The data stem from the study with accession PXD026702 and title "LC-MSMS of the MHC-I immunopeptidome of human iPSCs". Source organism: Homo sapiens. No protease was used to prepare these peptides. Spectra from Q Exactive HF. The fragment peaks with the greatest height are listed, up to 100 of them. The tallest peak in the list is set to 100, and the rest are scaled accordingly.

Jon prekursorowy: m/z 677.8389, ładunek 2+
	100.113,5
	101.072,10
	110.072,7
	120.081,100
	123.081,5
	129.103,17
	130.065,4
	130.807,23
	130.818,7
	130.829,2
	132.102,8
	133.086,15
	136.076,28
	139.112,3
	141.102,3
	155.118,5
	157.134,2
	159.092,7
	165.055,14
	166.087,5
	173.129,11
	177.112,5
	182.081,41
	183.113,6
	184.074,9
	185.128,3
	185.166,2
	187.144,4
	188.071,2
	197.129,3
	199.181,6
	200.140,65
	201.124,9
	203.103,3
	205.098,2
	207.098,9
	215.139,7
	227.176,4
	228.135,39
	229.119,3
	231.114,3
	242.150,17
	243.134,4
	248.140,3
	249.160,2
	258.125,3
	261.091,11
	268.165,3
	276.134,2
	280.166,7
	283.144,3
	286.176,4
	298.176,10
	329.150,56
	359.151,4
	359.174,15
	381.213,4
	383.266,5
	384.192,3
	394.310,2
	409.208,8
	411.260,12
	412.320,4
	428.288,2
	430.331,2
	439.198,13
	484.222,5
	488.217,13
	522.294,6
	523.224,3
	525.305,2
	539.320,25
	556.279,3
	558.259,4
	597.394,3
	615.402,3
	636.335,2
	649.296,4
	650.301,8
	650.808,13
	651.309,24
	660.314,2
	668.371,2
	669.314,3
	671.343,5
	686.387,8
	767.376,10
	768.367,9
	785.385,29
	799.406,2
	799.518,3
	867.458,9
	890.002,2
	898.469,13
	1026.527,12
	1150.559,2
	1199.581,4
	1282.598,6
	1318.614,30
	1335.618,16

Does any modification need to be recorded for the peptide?
Negative.

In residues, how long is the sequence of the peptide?
Residues: 11.

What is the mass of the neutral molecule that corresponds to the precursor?
1353.663 Da [(m/z − 1.00728) × 2].

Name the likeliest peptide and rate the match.
NIMEPSLLQFY (prob. 0.99)

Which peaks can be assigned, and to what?
y1	182.08
y2	329.15
y7	867.46
b2	228.14
b3	359.17
b4	488.22
b7	785.39
b8	898.47
b9	1026.53
y3-H2O	439.20
b7-H2O	767.38
b7-NH3	768.37
a2	200.14
internal SL-CO	173.13
internal SL-H2O	183.11
internal LL-CO	199.18
internal SL	201.12
internal LL	227.18
internal LQ	242.15
internal QF-CO	248.14
internal ME	261.09
internal QF	276.13
internal PSL-H2O	280.17
internal PSL	298.18
internal PSLL	411.26
internal PSLLQ	539.32
internal PSLLQF	686.39
imm(Q)	101.07
imm(F)	120.08
imm(Y)	136.08

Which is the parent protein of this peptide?
Ubiquitin carboxyl-terminal hydrolase 33 (USP33, Q8TEY7), residues 731 to 741.

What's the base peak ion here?
m/z: 120.081 | Ion: imm(F) | Description: the immonium ion of phenylalanine

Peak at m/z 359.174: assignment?
The ion observed at m/z 359.174 is b3. It represents the first 3 residues (NIM), charge 1+.

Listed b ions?
b2, b3, b4, b7, b8 and b9.